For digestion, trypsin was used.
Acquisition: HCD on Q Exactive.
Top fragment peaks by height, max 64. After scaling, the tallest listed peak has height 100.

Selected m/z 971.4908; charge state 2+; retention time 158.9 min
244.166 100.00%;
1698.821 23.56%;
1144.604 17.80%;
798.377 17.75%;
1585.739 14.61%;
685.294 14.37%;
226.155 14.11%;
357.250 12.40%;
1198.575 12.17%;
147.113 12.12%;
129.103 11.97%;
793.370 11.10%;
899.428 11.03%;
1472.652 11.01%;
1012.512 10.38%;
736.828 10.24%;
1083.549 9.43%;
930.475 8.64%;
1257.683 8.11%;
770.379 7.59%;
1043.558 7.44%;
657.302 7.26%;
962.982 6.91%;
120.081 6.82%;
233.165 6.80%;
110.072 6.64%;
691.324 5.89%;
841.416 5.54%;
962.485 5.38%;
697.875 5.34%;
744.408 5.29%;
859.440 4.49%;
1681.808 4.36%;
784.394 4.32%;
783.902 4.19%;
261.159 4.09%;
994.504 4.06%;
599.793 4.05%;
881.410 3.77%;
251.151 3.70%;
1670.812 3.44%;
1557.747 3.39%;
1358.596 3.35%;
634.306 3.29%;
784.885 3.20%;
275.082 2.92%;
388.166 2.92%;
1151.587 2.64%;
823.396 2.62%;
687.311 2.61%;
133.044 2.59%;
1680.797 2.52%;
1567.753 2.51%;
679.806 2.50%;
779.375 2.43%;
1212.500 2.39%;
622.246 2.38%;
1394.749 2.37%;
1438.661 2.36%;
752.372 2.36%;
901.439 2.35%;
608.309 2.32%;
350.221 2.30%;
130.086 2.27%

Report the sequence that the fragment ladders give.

Since the precursor at m/z 971.4908 has charge 2+, its neutral mass is 1940.967 Da.

Stepping through the y ions from the C-terminus, beginning from water plus a proton (19.018):
y1 147.113: +128.095 = K
y2 244.166: +97.053 = P
y3 357.250: +113.084 = L/I
y? 744.408: +387.158 = an open gap
y? 859.440: +115.032 = D
y? 930.475: +71.035 = A
y? 1043.558: +113.083 = L/I
y? 1144.604: +101.046 = T
y? 1257.683: +113.079 = L/I
y? 1394.749: +137.066 = H
From the last y ion up to MH+: 547.23 = an open gap

b ladder as read from the N-terminus, with a proton (1.007) as the base:
b2 261.159: +260.152 = possibly F + L/I
b? 685.294: +424.135 = an open gap
b? 798.377: +113.083 = L/I
b? 899.428: +101.051 = T
b? 1012.512: +113.084 = L/I
b? 1083.549: +71.037 = A
b? 1198.575: +115.026 = D
b? 1358.596: +160.021 = C(+57.02)
b? 1472.652: +114.056 = N
b? 1585.739: +113.087 = L/I
b? 1698.821: +113.082 = L/I
Going from the last b ion to the whole peptide (MH+ minus water): 225.14 = possibly K + P

The complement of y 1394.749 lies 287.07 from b 261.159: an open gap

Putting the steps together: <260.152><287.07>HLTLADC[+57.0215]NLLPK. This is not a full sequence. Each L may be isoleucine.

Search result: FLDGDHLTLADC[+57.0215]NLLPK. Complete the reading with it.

260.152 Da is FL, whose residues add up to 260.152.
287.07 Da is DGD, whose residues add up to 287.075.
The peptide's calculated mass is 1940.967 Da.

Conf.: 99%
Fragment assignments: Imm-H (110.072) | Imm-F (120.081) | y1-H2O (129.103) | y1-NH3 (130.086) | Imm-C(cam) (133.044) | y1 (147.113) | y2-H2O (226.155) | a2 (233.165) | y2 (244.166) | internal HL (251.151) | b2 (261.159) | internal C[+57.0215]N (275.082) | y3 (357.250) | internal C[+57.0215]NL (388.166) | b11^2 (599.793) | a6 (657.302) | b12^2 (679.806) | b6 (685.294) | y12^2 (697.875) | b13^2 (736.828) | y6 (744.408) | a7 (770.379) | y14^2 (783.902) | b14^2 (793.370) | b7 (798.377) | y15^2 (841.416) | y7 (859.440) | b8-H2O (881.410) | b8 (899.428) | y8 (930.475) | p-H2O^2 (962.485) | p-NH3^2 (962.982) | b9-H2O (994.504) | b9 (1012.512) | y9 (1043.558) | b10 (1083.549) | y10 (1144.604) | b11 (1198.575) | y11 (1257.683) | b12 (1358.596) | y12 (1394.749) | b13 (1472.652) | a14 (1557.747) | b14 (1585.739) | b15-H2O (1680.797) | b15-H2O+i (1681.808) | b15 (1698.821)